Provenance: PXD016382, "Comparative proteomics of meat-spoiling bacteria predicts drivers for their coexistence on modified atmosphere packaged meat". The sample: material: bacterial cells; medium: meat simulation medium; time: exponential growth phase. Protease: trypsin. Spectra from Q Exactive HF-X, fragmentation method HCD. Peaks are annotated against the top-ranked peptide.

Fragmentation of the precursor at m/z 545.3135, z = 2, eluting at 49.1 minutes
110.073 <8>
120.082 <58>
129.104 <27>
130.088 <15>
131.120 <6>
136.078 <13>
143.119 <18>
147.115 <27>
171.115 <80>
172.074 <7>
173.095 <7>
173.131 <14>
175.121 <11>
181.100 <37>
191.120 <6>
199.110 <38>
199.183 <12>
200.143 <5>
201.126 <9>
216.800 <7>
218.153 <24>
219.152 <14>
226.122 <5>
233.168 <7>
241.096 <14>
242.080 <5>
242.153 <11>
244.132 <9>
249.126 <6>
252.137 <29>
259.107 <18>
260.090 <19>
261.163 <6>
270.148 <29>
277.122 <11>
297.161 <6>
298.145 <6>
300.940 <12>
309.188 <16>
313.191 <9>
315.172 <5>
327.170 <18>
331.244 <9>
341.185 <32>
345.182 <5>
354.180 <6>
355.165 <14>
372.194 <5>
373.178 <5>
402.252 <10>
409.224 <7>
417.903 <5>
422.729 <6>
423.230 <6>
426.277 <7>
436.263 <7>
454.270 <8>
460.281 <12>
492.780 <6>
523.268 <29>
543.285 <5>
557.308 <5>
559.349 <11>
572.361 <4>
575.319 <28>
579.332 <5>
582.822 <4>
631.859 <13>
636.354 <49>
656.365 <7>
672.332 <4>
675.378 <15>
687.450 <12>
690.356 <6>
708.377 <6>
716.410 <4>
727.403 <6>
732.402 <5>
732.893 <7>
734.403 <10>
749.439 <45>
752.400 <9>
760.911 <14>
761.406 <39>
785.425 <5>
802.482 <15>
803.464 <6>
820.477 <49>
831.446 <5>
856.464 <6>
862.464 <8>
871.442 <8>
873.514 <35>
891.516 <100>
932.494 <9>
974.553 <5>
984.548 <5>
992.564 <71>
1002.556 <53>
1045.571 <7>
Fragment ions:
120.082 F immonium
171.115 a2
173.095 internal-TA
175.121 y1
181.100 b2-H2O
199.110 b2
226.122 internal-TAA-H2O
242.153 a3
244.132 internal-TAA
252.137 b3-H2O
270.148 b3
313.191 a4
341.185 b4
409.224 y3
426.277 a5
436.263 b5-H2O
454.270 b5
523.268 y4
636.354 y5
749.439 y6
820.477 y7
891.516 y8
974.553 y9-H2O
992.564 y9
Peptide candidates:
#1 PTAALLNFSR 99%
Modifications: none
Mass error: +13.4 ppm
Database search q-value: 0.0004
Precursor neutral mass: 1088.612 Da